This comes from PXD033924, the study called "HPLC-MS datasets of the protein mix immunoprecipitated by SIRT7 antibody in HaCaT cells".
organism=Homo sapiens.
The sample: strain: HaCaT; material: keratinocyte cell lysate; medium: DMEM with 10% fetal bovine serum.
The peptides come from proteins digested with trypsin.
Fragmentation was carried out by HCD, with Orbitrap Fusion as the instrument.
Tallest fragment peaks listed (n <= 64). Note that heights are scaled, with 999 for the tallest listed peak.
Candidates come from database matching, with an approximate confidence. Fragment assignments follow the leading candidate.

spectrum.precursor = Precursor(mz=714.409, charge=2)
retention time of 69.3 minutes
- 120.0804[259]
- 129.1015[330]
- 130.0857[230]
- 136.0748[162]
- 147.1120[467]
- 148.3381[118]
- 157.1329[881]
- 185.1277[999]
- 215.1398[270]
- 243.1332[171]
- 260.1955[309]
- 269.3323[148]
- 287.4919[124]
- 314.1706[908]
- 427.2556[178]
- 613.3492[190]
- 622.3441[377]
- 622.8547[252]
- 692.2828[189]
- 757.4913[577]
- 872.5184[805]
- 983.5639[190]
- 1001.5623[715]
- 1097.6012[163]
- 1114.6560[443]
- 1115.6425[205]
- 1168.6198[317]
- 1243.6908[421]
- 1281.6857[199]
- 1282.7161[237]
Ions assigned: 147.1120 y1 +K; 1001.5623 y8; 1114.6560 y9 +I; 1243.6908 y10 +E; 622.3441 y10++; 185.1277 b2 +LA; 314.1706 b3 +E; 427.2556 b4 +I; 1281.6857 b11; 129.1015 y1-H2O; 130.0857 y1-NH3; 983.5639 y8-H2O; 1097.6012 y9-NH3; 613.3492 y10-H2O++; 157.1329 a2; 215.1398 internal-EI-CO; 243.1332 internal-EI
Best hit: LAEIMNRKEPVK, probability 90%
Mods: none | Calculated mass: 1426.7966 Da | Bond coverage: 4 of 11 | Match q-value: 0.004 | Source protein: Rho-associated protein kinase 2 (ROCK2, O75116) | Organism: Homo sapiens | Measured neutral mass: 1426.803 Da | Order not shown by the fragments: L1-A2, M5-V11